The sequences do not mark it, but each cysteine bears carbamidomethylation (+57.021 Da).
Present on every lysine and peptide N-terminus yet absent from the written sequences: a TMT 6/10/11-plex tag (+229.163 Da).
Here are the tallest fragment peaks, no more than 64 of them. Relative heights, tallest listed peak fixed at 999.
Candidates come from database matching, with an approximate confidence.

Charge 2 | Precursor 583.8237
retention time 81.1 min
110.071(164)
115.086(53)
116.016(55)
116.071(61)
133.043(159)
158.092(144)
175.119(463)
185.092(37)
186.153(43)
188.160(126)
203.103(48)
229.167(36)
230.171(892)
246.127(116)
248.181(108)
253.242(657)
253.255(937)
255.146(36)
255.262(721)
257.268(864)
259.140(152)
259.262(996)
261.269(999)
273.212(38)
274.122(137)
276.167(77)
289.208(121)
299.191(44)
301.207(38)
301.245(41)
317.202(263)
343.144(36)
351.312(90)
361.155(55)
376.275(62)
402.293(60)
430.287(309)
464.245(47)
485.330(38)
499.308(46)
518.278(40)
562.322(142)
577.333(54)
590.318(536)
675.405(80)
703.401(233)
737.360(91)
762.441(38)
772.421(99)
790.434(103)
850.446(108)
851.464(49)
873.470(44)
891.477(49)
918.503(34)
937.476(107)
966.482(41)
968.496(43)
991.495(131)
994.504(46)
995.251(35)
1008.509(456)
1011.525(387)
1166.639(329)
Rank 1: SLCLSTTR (very high)
Modified residues: only the fixed ones | Elemental formula: C45[13C]4H88N13[15N]O16S | Monoisotopic mass: 1165.6328 Da | Precursor mass error: +0.0 ppm | Organism: Mytilus galloprovincialis | Neutral mass: 1165.633 Da | Order not shown by the fragments: none
Marked peaks:
110.071(164) (none)
115.086(53) (none)
116.016(55) (none)
116.071(61) (none)
133.043(159) (C(cam) immonium)
158.092(144) (y1-NH3)
175.119(463) (y1)
185.092(37) (none)
186.153(43) (none)
188.160(126) (none)
203.103(48) (none)
229.167(36) (none)
230.171(892) (cleaved tag)
246.127(116) (none)
248.181(108) (none)
253.242(657) (none)
253.255(937) (none)
255.146(36) (none)
255.262(721) (none)
257.268(864) (none)
259.140(152) (y2-NH3)
259.262(996) (none)
261.269(999) (none)
273.212(38) (none)
274.122(137) (none)
276.167(77) (y2)
289.208(121) (a1)
299.191(44) (none)
301.207(38) (none)
301.245(41) (none)
317.202(263) (b1)
343.144(36) (internal CLS-H2O)
351.312(90) (none)
361.155(55) (internal CLS)
376.275(62) (none)
402.293(60) (a2)
430.287(309) (b2)
464.245(47) (y4)
485.330(38) (none)
499.308(46) (none)
518.278(40) (none)
562.322(142) (a3)
577.333(54) (y5)
590.318(536) (b3)
675.405(80) (a4)
703.401(233) (b4)
737.360(91) (y6)
762.441(38) (a5)
772.421(99) (b5-H2O)
790.434(103) (b5)
850.446(108) (y7)
851.464(49) (none)
873.470(44) (b6-H2O)
891.477(49) (b6)
918.503(34) (none)
937.476(107) (none)
966.482(41) (none)
968.496(43) (none)
991.495(131) (none)
994.504(46) (none)
995.251(35) (none)
1008.509(456) (none)
1011.525(387) (none)
1166.639(329) (p)

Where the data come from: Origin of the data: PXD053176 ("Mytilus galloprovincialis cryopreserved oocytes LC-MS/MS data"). The sample comes from Mytilus galloprovincialis. Sample details: material: oocytes; multiplexed conditions: seawater control, DMSO 1.5 M, ethylene glycol 1.5 M, each cryoprotectant with flash freezing or monitored slow freezing; fraction: 6. Peptides were generated by digestion with trypsin. MS/MS acquired on LTQ Orbitrap Elite.